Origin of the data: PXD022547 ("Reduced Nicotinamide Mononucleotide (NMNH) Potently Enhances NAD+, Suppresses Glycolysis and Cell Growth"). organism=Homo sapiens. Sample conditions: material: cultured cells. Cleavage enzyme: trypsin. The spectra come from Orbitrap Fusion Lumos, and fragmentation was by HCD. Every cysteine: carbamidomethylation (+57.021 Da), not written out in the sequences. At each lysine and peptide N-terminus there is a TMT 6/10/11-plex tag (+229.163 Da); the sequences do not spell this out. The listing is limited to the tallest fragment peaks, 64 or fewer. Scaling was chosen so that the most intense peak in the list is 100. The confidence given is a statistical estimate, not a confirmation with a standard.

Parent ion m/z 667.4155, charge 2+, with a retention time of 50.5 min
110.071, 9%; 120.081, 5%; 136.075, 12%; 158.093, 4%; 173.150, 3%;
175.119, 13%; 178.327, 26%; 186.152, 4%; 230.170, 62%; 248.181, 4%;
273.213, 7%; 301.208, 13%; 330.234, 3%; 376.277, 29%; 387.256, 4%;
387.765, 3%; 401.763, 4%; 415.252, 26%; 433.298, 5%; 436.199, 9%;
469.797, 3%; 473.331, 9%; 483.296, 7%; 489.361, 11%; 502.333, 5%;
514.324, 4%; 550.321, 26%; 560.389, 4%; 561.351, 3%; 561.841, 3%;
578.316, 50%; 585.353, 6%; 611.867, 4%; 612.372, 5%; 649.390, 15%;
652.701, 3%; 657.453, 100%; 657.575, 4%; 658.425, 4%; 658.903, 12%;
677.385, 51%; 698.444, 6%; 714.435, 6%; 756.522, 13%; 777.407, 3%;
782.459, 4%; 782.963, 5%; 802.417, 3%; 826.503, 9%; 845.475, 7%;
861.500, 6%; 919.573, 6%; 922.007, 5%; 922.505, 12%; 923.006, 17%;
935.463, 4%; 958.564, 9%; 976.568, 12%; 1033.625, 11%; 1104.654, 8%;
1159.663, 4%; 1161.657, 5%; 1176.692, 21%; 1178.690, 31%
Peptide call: ANYVPALK, probability 99%
PTMs: only the fixed ones | Molecular formula: C57[13C]8H106N12[15N]2O15 | Precursor mass error: -0.5 ppm | Explained intensity: 58% | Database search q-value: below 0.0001 | Measured neutral mass: 1332.816 Da | Residues the ladder does not order: P5-A6
Fragment matches: imm Y = 136.075, whole tag = 230.170, a1 = 273.213, b1 = 301.208, y1 = 376.277, a2 = 387.256, b2 = 415.252, y2 = 489.361, a3 = 550.321, b3 = 578.316, a4 = 649.390, y4 = 657.453, parent-NH3 2+ = 658.903, b4 = 677.385, y5 = 756.522, b6 = 845.475, b7 = 958.564, y7 = 1033.625